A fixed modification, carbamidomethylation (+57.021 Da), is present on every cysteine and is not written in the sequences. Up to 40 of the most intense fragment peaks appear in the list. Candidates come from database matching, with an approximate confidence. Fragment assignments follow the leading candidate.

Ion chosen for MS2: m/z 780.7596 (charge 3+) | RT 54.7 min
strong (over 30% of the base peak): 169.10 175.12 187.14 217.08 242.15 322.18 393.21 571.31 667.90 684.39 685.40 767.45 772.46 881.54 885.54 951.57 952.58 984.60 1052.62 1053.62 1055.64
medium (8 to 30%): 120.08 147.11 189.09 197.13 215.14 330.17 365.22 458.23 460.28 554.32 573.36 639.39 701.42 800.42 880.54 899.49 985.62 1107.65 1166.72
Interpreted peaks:
147.11 → y1
189.09 → a2
217.08 → b2
330.17 → b3
458.23 → b4
460.28 → y4
571.31 → b5
573.36 → y5
684.39 → b6
701.42 → y6
772.46 → y7
885.54 → y8
984.60 → y9
1055.64 → y10
Call: SELQLLQEENTAVLAQLEALK (confidence 99%)
Monoisotopic mass: 2339.2584 Da | Precursor mass error: -0.6 ppm | Bond coverage: 13 of 20 | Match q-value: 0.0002 | From protein: Envoplakin (EVPL, E1B9N6) | Position in protein: 1031-1051 | Observed mass: 2339.257 Da

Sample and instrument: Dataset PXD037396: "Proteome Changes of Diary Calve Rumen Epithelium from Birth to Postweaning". Organism: Bos taurus. Experimental condition: strain: Holstein; material: rumen epithelium. Protease used: trypsin. For these measurements the instrument was Q Exactive HF and fragmentation was done by HCD.